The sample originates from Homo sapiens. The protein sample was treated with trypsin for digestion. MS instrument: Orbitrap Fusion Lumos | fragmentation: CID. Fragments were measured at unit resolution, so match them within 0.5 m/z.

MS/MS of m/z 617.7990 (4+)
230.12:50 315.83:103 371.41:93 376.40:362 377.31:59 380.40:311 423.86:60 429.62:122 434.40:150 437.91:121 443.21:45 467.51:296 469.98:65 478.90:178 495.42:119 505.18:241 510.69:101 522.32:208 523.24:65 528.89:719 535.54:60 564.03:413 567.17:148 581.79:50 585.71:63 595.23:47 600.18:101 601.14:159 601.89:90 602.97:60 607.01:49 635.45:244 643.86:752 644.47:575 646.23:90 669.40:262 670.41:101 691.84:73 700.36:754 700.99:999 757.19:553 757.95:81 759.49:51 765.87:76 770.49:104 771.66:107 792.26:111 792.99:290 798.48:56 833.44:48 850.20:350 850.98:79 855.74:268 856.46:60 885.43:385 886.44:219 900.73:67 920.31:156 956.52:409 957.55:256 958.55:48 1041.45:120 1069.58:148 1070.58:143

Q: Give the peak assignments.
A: 700.36 [y11(2+)] | 643.86 [y10(2+)] | 528.89 [y13(3+)] | 757.19 [y12(2+)] | 564.03 [y9(2+)] | 956.52 [b6] | 885.43 [b5] | 376.40 [y9(3+)] | 850.20 [y14(2+)] | 380.40 [y6(2+)] | 467.51 [y11(3+)] | 855.74 [b12(2+)] | 669.40 [b3] | 957.55 [b6 iso1] | 505.18 [y12(3+)] | 886.44 [b5 iso1] | 522.32 [b2] | 920.31 [b13(2+)] | 1069.58 [b7 or b16(2+)] | 567.17 [y14(3+)] | 429.62 [y10(3+)] | 437.91 [y7(2+)] | 1041.45 [b15(2+) or a7] | 495.42 [y8(2+)] | 792.26 [y13(2+)] | 770.49 [b4] | 315.83 [y5(2+)] | 670.41 [b3 iso1] | 900.73 [y15(2+)] | 523.24 [b2 iso1] | 856.46 [y7-H2O] | 759.49 [y6]

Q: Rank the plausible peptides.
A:
1. (tmt)-YEFTDALLC(cam)HDDELEGRR - firm

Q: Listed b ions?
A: b2, b3, b4, b5, b6, b12 and b13.

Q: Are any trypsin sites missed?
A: 1 found, after R17.

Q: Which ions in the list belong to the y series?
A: y5, y6, y7, y8, y9, y10, y11, y12, y13, y14 and y15.